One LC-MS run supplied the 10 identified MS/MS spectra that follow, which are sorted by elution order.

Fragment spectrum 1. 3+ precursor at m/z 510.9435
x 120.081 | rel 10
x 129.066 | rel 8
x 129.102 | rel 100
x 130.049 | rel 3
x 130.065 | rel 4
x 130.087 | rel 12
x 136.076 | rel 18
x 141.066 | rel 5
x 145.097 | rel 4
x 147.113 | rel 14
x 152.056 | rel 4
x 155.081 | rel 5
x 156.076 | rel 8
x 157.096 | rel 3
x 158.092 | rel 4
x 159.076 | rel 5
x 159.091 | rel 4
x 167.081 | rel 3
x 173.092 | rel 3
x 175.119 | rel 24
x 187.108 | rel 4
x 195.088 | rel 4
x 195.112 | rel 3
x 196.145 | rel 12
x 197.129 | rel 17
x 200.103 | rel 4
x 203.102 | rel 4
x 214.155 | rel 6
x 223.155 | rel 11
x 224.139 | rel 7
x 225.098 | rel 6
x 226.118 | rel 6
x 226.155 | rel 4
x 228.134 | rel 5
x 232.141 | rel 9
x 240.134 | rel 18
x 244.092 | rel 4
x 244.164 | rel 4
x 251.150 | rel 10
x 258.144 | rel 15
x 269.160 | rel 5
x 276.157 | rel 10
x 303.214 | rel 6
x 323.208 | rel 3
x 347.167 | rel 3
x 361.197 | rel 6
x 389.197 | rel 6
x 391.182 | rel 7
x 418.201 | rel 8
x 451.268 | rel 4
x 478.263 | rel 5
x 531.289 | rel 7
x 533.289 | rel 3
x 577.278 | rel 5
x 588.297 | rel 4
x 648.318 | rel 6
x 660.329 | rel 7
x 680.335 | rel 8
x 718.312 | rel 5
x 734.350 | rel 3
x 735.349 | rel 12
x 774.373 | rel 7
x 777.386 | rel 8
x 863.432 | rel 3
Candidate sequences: {"QLVQAQKSASVDEK": 0.99}
Mods: none
Bond coverage: 7 of 13
Explained peaks: {"y1-H2O": 129.10, "y2-H2O": 258.14, "y1": 147.11, "y7": 735.35, "y1-NH3": 130.09, "y2": 276.16, "b2-H2O": 224.14, "y3": 391.18, "a2": 214.16, "y6": 648.32, "y7-NH3": 718.31, "y5": 577.28, "b4-H2O": 451.27, "y8": 863.43, "b3-H2O": 323.21}

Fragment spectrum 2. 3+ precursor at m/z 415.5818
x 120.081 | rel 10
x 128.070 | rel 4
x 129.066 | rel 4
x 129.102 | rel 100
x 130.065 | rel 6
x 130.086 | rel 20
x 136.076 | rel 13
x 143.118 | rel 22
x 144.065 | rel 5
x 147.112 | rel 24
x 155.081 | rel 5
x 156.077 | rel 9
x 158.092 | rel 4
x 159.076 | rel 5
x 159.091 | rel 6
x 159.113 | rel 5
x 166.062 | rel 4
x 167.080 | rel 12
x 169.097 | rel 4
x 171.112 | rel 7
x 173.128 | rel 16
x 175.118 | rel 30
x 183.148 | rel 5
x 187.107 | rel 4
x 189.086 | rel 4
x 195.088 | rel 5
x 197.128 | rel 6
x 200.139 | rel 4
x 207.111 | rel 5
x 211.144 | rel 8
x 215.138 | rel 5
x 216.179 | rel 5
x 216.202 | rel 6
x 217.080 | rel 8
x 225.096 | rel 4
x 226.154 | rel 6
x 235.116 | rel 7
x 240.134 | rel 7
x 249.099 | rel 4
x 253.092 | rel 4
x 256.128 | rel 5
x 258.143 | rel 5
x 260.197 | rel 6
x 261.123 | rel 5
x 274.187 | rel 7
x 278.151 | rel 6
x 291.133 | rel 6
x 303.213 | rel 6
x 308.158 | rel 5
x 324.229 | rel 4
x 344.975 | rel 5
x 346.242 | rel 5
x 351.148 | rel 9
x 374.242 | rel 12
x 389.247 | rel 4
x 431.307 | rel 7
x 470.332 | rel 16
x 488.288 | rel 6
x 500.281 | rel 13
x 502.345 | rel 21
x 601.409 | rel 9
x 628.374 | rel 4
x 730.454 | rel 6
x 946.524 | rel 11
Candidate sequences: {"KGISEEVAKKR": 0.99}
Mods: none
Bond coverage: 7 of 10
Explained peaks: {"y1": 175.12, "y4": 502.35, "y8": 946.52, "y5": 601.41, "y3": 431.31, "y2": 303.21, "y6": 730.45, "b5^2": 258.14, "y1-NH3": 158.09, "b2-NH3": 169.10}

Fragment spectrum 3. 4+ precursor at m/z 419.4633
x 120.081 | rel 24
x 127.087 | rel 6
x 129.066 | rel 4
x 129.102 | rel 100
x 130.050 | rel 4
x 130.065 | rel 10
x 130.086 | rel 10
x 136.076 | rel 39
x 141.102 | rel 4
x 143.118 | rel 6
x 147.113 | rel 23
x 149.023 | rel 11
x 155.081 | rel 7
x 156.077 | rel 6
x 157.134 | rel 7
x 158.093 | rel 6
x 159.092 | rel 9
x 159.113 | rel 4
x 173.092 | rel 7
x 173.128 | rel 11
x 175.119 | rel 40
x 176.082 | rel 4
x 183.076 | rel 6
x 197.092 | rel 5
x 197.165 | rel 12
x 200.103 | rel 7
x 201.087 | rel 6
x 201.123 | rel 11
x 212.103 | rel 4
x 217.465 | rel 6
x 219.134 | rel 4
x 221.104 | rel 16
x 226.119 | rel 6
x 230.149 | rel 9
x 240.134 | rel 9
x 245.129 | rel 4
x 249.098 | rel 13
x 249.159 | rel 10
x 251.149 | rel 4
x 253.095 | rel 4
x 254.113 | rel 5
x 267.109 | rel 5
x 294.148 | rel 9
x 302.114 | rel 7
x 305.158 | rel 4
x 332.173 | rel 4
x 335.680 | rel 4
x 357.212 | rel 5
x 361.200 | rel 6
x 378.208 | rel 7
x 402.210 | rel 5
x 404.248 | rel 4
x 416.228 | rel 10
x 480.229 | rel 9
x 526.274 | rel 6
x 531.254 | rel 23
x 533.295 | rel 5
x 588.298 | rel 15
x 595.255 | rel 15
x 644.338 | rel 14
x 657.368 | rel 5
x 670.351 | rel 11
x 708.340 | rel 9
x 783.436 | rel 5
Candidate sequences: {"EAAQESLYIHEKEK": 0.90}
Mods: none
Bond coverage: 6 of 13
Explained peaks: {"y1-H2O": 129.10, "immonium Y": 136.08, "y1": 147.11, "y5": 670.35, "y1-NH3": 130.09, "a2": 173.09, "b2-H2O": 183.08, "b2": 201.09, "b3-H2O": 254.11, "y6": 783.44, "y4": 533.30, "y5^2": 335.68, "y3": 404.25}

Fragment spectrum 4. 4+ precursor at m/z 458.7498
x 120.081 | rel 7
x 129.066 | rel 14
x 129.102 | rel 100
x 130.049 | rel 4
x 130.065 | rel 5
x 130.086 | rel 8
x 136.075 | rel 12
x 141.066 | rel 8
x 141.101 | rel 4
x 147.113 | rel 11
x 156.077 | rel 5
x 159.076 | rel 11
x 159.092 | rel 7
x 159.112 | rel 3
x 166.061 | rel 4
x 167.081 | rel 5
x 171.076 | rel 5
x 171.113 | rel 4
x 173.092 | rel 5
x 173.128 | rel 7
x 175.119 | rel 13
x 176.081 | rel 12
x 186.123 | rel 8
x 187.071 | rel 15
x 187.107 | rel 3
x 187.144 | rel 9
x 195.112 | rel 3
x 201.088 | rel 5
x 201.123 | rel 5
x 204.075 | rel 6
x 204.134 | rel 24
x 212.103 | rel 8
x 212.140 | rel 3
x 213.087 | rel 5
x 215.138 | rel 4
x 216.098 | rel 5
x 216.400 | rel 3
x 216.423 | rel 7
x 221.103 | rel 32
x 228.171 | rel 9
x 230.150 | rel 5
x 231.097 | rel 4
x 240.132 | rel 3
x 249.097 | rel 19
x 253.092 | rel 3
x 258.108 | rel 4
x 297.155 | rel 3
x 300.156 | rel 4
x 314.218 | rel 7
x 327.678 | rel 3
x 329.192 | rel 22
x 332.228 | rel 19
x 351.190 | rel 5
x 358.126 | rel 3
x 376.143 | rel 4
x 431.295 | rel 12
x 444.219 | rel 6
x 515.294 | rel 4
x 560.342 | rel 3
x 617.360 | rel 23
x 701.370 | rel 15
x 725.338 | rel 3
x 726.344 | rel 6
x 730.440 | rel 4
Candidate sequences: {"AGETKGKAEETLGEVKGK": 0.99}
Mods: none
Bond coverage: 9 of 17
Explained peaks: {"y1-H2O": 129.10, "y2": 204.13, "y6": 617.36, "y3": 332.23, "b2": 129.07, "y4": 431.30, "y1": 147.11, "y2-H2O": 186.12, "y1-NH3": 130.09, "y3-H2O": 314.22, "b3": 258.11, "internal LGE": 300.16, "y7": 730.44, "y5": 560.34, "b7-H2O^2": 327.68, "y2-NH3": 187.11}

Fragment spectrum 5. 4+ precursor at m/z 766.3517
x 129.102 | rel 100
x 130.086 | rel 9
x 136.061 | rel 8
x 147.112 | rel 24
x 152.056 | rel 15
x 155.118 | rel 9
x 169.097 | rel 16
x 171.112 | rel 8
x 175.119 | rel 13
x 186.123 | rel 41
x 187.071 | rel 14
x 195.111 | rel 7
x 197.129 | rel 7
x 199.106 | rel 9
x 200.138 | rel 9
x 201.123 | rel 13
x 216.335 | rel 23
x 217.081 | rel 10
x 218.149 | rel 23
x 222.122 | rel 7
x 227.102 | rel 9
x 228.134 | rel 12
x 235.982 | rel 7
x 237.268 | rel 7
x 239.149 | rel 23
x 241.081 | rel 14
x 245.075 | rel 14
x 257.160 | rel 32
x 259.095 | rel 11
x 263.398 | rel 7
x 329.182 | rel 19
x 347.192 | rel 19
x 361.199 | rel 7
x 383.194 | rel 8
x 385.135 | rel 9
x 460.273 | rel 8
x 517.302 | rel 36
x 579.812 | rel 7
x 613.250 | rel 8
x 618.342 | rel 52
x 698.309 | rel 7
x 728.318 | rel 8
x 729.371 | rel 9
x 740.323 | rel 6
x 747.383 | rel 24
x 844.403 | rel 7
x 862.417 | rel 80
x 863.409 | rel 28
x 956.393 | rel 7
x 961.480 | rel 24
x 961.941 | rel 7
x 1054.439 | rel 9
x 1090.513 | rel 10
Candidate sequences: {"GKAPETEAKKEEEEDDGEEVDETGLEAK": 0.90}
Mods: none
Bond coverage: 12 of 27
Explained peaks: {"y1-H2O": 129.10, "y8": 862.42, "y6": 618.34, "b2": 186.12, "y5": 517.30, "b3": 257.16, "y9": 961.48, "y7": 747.38, "y1": 147.11, "b3-H2O": 239.15, "y2": 218.15, "y3": 347.19, "y3-H2O": 329.18, "b2-NH3": 169.10, "internal ED": 245.08, "internal GE": 187.07, "y2-NH3": 201.12, "y10": 1090.51, "internal ED-CO": 217.08, "y7-H2O": 729.37, "y2-H2O": 200.14, "internal PE": 227.10, "internal PE-CO": 199.11, "y1-NH3": 130.09, "y4": 460.27, "internal GL": 171.11, "y8-H2O": 844.40}

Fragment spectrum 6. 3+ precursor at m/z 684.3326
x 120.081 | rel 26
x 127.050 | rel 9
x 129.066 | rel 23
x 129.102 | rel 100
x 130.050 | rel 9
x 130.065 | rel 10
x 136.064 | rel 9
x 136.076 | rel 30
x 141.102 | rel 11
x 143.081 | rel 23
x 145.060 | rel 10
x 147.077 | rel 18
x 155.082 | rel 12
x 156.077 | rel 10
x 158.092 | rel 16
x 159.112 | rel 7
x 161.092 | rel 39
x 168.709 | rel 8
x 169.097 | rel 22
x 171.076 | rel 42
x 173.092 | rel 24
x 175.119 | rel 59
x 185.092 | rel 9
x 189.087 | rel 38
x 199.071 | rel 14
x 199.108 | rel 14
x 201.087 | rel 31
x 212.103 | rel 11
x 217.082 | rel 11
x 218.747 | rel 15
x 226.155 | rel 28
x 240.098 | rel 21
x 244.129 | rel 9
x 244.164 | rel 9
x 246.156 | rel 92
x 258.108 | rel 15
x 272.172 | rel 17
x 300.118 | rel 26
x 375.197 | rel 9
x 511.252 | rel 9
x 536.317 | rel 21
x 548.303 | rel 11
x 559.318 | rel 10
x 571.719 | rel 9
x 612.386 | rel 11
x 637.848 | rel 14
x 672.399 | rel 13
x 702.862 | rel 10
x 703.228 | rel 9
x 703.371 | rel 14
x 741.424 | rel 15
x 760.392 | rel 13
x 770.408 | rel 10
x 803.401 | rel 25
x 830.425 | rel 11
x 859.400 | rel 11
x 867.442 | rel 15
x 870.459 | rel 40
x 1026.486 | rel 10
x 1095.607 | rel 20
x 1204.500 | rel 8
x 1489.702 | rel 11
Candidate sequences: {"TSEQSNMSDKDRLALEAR": 0.99}
Mods: none
Bond coverage: 10 of 17
Explained peaks: {"y2": 246.16, "y1": 175.12, "b2-H2O": 171.08, "a2": 161.09, "b2": 189.09, "b3-H2O": 300.12, "y14^2": 803.40, "y9^2": 536.32, "y1-NH3": 158.09, "y15^2": 867.44, "y6": 672.40, "y12^2": 702.86, "y5": 559.32, "y3": 375.20}

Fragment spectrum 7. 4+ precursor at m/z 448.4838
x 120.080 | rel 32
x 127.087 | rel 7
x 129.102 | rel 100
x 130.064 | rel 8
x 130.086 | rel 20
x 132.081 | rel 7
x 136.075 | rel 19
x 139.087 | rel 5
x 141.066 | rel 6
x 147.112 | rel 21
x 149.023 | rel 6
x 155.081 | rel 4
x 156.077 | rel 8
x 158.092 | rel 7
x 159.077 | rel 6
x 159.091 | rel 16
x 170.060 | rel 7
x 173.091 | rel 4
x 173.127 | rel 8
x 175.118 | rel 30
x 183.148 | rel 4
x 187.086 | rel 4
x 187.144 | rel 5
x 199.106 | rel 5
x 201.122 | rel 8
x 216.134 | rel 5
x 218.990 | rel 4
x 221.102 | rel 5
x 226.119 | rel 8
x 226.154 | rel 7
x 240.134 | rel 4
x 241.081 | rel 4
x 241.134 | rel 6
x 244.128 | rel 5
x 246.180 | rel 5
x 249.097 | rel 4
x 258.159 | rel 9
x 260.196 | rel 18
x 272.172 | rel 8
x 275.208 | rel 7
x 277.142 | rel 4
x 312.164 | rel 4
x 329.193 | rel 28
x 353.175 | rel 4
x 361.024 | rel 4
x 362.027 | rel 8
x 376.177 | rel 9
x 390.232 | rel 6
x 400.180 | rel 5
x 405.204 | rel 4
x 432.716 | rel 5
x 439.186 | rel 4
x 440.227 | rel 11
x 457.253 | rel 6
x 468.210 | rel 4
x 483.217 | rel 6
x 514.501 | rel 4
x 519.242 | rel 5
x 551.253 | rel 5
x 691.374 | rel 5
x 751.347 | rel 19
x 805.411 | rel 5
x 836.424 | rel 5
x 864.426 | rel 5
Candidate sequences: {"EAERQHIIVEEQGPR": 0.90}
Mods: none
Bond coverage: 6 of 14
Explained peaks: {"y1": 175.12, "y3": 329.19, "b6": 751.35, "y4-NH3": 440.23, "b6^2": 376.18, "y2": 272.17, "y1-NH3": 158.09, "y4": 457.25, "b7^2": 432.72, "b7": 864.43, "y3-NH3": 312.16, "a2": 173.09}

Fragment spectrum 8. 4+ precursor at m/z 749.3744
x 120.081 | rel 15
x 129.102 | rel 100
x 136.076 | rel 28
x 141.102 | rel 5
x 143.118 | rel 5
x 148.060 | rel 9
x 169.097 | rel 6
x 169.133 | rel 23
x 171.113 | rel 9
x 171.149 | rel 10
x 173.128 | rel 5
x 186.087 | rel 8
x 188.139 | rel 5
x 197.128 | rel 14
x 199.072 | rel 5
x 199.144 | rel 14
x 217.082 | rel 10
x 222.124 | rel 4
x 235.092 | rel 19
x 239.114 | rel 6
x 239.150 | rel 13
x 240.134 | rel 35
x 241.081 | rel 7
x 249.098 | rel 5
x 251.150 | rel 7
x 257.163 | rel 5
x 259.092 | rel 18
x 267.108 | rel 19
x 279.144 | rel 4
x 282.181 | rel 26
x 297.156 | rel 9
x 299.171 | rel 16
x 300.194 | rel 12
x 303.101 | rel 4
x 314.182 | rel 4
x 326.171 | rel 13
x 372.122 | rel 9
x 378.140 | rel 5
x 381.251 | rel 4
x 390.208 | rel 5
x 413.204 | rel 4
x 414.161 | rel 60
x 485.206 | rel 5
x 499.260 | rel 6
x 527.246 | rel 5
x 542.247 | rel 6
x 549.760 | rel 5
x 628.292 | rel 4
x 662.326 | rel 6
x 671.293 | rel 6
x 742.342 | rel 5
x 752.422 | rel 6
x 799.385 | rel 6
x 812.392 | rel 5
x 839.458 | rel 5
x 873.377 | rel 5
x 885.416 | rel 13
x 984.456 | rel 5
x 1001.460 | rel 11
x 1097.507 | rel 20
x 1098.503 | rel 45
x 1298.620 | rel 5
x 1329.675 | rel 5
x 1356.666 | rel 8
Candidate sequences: {"LGQKPVESEEKPARPAQEFMNTLHEE": 0.90}
Mods: none
Bond coverage: 10 of 25
Explained peaks: {"y3": 414.16, "y2-H2O": 259.09, "b3": 299.17, "immonium F": 120.08, "y15^2": 885.42, "internal PVE": 326.17, "b2": 171.11, "y1": 148.06, "internal PAQ": 297.16, "internal PVESE": 542.25, "internal PVESEE": 671.29, "a2": 143.12, "y7": 873.38, "y6": 742.34, "y4": 527.25, "b8": 839.46, "y5": 628.29, "internal GQK": 314.18, "internal PVES": 413.20}

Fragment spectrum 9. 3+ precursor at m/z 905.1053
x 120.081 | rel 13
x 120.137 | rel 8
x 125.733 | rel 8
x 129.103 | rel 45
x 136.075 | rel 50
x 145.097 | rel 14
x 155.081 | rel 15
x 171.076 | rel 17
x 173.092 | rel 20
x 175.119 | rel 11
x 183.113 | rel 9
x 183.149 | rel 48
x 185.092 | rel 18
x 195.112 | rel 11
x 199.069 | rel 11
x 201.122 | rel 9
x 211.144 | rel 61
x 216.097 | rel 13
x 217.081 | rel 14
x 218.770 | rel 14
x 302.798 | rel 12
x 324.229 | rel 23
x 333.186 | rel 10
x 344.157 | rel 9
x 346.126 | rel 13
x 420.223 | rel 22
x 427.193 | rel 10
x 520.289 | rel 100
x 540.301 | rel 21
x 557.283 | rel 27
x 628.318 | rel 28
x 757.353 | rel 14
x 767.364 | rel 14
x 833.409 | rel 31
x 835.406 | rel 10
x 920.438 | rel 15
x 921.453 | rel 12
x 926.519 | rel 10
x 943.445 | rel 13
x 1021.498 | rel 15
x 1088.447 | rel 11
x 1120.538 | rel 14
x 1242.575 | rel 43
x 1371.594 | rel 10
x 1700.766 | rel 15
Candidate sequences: {"ATTNGASSLPLITDEPSDSVEAHSWK": 0.90}
Mods: none
Bond coverage: 10 of 25
Explained peaks: {"y1-H2O": 129.10, "y11": 1242.58, "y5": 628.32, "y4": 557.28, "internal LPL": 324.23, "y3": 420.22, "internal PLITD": 540.30, "b2": 173.09, "y15": 1700.77, "b2-H2O": 155.08, "a2": 145.10, "y6": 757.35, "internal GAS": 216.10, "y8": 943.45, "internal TDE": 346.13, "y12": 1371.59, "y2": 333.19, "b5-H2O": 427.19, "internal TNGA": 344.16}

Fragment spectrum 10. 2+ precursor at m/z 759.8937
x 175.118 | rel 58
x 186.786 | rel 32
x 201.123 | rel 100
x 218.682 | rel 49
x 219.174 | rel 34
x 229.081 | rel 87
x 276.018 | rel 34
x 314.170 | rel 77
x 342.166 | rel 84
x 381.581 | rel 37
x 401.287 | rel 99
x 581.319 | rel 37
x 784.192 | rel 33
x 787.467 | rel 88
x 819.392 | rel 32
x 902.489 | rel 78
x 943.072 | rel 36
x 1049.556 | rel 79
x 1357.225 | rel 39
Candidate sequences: {"[Acetyl]-ADIQFDSALDLLR": 0.99}
Mods: acetylation on the N-terminus
Bond coverage: 7 of 12
Explained peaks: {"y3": 401.29, "y7": 787.47, "b2": 229.08, "b3": 342.17, "y9": 1049.56, "y8": 902.49, "a3": 314.17, "y1": 175.12}

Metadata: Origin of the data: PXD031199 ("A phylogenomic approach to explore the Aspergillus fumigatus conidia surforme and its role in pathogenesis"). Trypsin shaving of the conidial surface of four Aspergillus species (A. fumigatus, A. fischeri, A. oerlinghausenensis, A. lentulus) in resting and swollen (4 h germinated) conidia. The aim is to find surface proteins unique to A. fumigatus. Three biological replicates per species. Conditions of this sample: material: conidial surface peptides (trypsin shaving); medium: potato dextrose agar. The enzyme used for digestion was trypsin. Acquired on Q Exactive HF.